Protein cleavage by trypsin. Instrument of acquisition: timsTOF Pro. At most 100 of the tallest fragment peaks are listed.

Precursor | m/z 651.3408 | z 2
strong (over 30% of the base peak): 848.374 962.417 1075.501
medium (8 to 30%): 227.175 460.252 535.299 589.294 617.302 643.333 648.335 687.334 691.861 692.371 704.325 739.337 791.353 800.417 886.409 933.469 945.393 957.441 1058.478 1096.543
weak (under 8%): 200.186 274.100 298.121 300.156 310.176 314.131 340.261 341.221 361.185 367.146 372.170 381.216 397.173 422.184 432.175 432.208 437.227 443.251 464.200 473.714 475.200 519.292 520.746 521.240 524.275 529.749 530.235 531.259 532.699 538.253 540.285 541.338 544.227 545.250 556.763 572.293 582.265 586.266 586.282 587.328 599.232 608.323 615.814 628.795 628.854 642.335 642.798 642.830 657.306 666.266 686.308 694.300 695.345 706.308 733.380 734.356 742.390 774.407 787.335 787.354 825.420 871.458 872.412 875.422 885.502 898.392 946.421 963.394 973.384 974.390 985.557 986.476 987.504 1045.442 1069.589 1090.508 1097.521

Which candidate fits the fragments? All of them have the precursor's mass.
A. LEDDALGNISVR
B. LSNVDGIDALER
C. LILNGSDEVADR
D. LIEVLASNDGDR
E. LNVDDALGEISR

Choice C (LILNGSDEVADR). Matched b and y ions stand at 2 for A, 2 for B, 11 for C, 3 for D and 0 for E.

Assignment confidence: 0.99
Marked peaks: {"227.18": "b2", "300.16": "internal EVA", "340.26": "b3", "341.22": "internal ILN", "361.19": "y3", "460.25": "y4", "538.25": "y10++", "586.28": "y11-NH3++", "589.29": "y5", "642.34": "p-H2O++", "642.83": "p-NH3++", "643.33": "p-NH3++ isotope", "686.31": "y6-H2O", "704.33": "y6", "791.35": "y7", "848.37": "y8", "945.39": "y9-NH3", "962.42": "y9", "1058.48": "y10-NH3", "1075.50": "y10"}